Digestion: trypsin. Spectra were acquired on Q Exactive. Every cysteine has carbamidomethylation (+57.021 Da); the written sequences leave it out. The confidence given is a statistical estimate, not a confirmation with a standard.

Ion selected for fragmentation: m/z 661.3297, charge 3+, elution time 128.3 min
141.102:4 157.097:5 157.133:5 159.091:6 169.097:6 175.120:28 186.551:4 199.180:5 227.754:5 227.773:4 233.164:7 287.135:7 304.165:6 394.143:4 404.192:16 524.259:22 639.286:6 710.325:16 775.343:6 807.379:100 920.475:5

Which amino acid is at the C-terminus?
Arginine [R].

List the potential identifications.
1) GVFMDQALSILPADYWR [highly likely]

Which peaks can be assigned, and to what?
807.379 is y6, 175.120 is y1, 524.259 is y3, 404.192 is y6++, 710.325 is y5, 159.091 is immonium W, 304.165 is b3, 639.286 is y4, 169.097 is int PA, 157.097 is b2, 141.102 is int PA-CO, 394.143 is int FMD

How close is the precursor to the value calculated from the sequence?
Referenced to the computed m/z of 661.3329, the error is -4.8 ppm.

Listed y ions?
y1, y3, y4, y5 and y6.

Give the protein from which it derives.
Methionine--tRNA ligase (metG, A1B3P3), residues 354 to 370.

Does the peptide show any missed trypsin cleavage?
Missed sites: 0.